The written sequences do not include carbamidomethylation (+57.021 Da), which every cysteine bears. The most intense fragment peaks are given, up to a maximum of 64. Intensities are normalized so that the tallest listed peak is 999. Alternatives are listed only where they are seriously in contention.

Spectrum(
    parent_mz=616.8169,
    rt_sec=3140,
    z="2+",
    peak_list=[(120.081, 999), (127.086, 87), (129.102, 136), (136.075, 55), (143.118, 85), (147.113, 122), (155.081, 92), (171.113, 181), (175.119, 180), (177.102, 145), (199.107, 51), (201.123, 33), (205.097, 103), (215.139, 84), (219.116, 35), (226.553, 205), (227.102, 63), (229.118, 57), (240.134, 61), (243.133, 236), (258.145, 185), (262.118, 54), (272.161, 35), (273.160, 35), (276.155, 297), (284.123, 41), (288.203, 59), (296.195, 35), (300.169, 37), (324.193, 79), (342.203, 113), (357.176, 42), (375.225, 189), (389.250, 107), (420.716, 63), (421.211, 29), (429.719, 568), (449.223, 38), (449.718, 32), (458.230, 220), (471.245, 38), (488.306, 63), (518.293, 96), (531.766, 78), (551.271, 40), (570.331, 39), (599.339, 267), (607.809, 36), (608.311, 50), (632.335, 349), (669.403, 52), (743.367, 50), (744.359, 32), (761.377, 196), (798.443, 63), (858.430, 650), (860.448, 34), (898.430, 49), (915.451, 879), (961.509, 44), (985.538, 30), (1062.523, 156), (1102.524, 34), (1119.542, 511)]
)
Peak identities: y1 175.119, y2 288.203, y3 389.250, y4 518.293, y5 632.335, y6 761.377, y7 858.430, y7²⁺ 429.719, y8 915.451, y8²⁺ 458.230, y9 1062.523, y9²⁺ 531.766, y10 1119.542, b2 171.113, y6-H2O 743.367, y7-H2O²⁺ 420.716, y8-NH3 898.430, y8-H2O²⁺ 449.223, y8-NH3²⁺ 449.718, y10-NH3 1102.524, y10-H2O²⁺ 551.271, b3-H2O 300.169, a2 143.118, precursor-H2O²⁺ 607.809, int GP-CO 127.086, int GP 155.081, int GF-CO 177.102, int PE-CO 199.107, int GF 205.097, int TI 215.139, int PE 227.102, int GFG 262.118, int GPE 284.123, imm. F 120.081, precursor-H2O²⁺ isotope 608.311
Call: IGFGPENETIR
Estimated confidence: almost certain
Chemical formula: C54H85N15O18
Mass error: -0.4 ppm
Bonds covered: 10 of 10
Protein match: Dipeptidase, putative (Ferpe_1227, H9UCS2)
Position in protein: 289-299
Protein's organism: Fervidobacterium pennivorans
Neutral mass: 1231.619 Da
Stretches of unproven order: none

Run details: Origin (species): Fervidobacterium pennivorans DSM 9078. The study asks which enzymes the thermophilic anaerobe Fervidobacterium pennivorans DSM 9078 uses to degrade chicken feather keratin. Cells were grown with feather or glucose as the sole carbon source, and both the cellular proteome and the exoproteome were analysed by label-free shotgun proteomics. Sample conditions: strain: DSM 9078; genome: CP003260. Digestion protease: trypsin. Run on Orbitrap Exploris 480.